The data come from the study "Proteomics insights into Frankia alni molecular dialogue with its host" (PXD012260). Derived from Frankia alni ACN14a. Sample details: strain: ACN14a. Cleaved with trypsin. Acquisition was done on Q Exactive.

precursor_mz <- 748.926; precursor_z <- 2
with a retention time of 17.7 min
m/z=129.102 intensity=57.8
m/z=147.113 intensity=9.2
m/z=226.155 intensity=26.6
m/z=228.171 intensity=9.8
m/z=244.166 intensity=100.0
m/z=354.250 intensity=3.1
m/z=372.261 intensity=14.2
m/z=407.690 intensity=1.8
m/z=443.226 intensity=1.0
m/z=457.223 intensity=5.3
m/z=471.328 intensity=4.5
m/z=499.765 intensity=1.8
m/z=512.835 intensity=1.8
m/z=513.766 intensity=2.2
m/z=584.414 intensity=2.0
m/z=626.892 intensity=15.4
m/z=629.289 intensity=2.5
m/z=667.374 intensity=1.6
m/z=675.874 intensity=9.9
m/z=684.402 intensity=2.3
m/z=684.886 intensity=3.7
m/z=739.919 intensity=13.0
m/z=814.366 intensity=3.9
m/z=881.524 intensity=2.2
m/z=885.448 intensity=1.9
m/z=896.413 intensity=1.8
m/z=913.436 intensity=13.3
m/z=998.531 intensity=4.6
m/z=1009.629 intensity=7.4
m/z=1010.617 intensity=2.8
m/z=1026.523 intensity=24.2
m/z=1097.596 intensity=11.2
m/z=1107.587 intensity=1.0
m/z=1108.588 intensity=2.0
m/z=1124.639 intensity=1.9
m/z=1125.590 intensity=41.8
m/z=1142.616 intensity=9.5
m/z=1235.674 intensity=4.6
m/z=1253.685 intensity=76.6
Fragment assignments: y1 +K (147.113), y2 +P (244.166), y3 +K (372.261), y4 +V (471.328), y5 +I (584.414), y9(2+) (512.835), y11(2+) +VE (626.892), y12(2+) +D (684.402), b5 (629.289), b7 +GQ (814.366), b7(2+) (407.690), b8 +V (913.436), b8(2+) (457.223), b9 +I (1026.523), b9(2+) (513.766), b10 +V (1125.590), b11 +K (1253.685), b12(2+) +P (675.874), y1-18 (129.102), y2-18 (226.155), y3-18 (354.250), b8-17 (896.413), b10-18 (1107.587), b11-18 (1235.674), a8 (885.448), a9 (998.531), a10 (1097.596), parent-18(2+) (739.919), int VK (228.171)
ID: EDVERGQVIVKPK (near certain, 99%)
Formula: C65H113N19O21; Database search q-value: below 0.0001; Protein: Elongation factor Tu (tuf, Q0RRS3); Position in protein: 288-300; Organism: Frankia alni